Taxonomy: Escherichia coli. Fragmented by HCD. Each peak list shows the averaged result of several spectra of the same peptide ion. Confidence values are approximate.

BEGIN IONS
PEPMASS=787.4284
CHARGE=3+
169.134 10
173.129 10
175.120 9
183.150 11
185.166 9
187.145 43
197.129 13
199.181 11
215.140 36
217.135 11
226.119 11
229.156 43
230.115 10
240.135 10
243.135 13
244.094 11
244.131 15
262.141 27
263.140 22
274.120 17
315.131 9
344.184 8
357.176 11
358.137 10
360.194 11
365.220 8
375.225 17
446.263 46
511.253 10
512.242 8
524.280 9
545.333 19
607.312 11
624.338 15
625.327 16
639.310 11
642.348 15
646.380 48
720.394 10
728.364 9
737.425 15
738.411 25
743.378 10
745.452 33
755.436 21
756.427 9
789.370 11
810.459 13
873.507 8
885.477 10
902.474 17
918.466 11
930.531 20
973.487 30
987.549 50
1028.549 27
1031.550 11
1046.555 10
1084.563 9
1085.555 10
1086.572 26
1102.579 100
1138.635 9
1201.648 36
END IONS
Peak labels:
262.141 y2
375.225 y3
446.263 y4
545.333 y5
646.380 y6
745.452 y7
873.507 y8
930.531 y9
987.549 y10
1102.579 y11
1201.648 y12
215.140 b2
642.348 b6
755.436 b7
1046.555 b10
244.131 y2-H2O
1084.563 y11-H2O
1085.555 y11-NH3
197.129 b2-H2O
511.253 b5-H2O
512.242 b5-NH3
624.338 b6-H2O
625.327 b6-NH3
737.425 b7-H2O
738.411 b7-NH3
885.477 b8-NH3
1028.549 b10-H2O
187.145 a2
243.135 internal-EL
244.094 internal-NE
315.131 internal-ANE
357.176 internal-NEL
358.137 internal-DGGQ
756.427 b7 M+1
First choice: TLANELLFGSLVDGGQVTVALDK
Match confidence: very strong, 99%
Modified residues: none | Monoisotopic mass: 2359.2635 Da | Explained intensity: 66% | Backbone bonds with an ion: 15 of 22 | Residues the ladder does not order: T1-L2, A3-L6, F8-S10, D22-K23